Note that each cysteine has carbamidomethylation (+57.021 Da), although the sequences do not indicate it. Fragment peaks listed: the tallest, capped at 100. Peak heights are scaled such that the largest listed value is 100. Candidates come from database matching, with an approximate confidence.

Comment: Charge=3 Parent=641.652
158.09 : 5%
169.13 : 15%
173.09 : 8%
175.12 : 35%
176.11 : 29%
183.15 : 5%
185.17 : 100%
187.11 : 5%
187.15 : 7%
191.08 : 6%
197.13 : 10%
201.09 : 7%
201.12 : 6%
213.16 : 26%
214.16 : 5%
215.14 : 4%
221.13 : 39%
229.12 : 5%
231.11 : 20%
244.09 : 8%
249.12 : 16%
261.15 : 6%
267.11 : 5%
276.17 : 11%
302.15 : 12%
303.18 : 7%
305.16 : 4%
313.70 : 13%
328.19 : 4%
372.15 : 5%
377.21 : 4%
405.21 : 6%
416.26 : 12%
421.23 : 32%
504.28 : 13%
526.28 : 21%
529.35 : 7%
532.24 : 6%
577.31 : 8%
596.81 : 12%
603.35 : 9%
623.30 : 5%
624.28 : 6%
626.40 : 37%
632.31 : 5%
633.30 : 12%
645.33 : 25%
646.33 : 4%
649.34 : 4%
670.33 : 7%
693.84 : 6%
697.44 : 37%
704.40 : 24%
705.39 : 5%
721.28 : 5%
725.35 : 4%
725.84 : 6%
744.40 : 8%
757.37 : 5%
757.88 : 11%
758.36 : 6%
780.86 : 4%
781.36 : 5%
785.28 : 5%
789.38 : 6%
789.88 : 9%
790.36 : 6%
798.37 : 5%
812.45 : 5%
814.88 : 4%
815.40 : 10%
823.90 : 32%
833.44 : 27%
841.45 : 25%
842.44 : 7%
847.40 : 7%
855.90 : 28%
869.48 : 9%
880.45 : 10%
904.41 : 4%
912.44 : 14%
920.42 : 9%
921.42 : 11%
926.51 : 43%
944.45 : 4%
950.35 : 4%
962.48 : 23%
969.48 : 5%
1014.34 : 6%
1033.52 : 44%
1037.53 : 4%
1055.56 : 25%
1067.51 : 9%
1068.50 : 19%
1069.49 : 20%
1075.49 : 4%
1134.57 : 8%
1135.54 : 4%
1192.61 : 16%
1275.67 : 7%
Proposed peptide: VLDQQM(ox)HEGGDAPLLQR
Match confidence: confident, 99%
Next best: none in contention
Elemental formula: C80H131N25O28S; Calculated mass: 1921.9316 Da; Bond coverage: 14 of 16; Observed mass: 1921.934 Da
Explained peaks: 158.09 -> y1-NH3, 175.12 -> y1, 185.17 -> a2, 213.16 -> b2, 244.09 -> internal-EGG, 303.18 -> y2, 313.70 -> y5²⁺, 328.19 -> b3, 416.26 -> y3, 529.35 -> y4, 596.81 -> y11²⁺, 626.40 -> y5, 670.33 -> y12²⁺, 697.44 -> y6, 725.35 -> y13-H2O²⁺, 725.84 -> y13-NH3²⁺, 789.38 -> y14-H2O²⁺, 789.88 -> y14-NH3²⁺, 823.90 -> y15-CH4SO²⁺, 855.90 -> y15²⁺, 869.48 -> y8, 880.45 -> y16-CH4SO²⁺, 912.44 -> y16²⁺, 926.51 -> y9, 1055.56 -> y10, 1192.61 -> y11

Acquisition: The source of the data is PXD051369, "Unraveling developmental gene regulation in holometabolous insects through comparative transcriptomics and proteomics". This sample is of Bombyx mori origin. Experimental condition: material: whole animal; time: pupa, day 3 post-pupation; stage: pupa. Digested with trypsin. The instrument in this experiment was Orbitrap Exploris 480; ions were fragmented by HCD.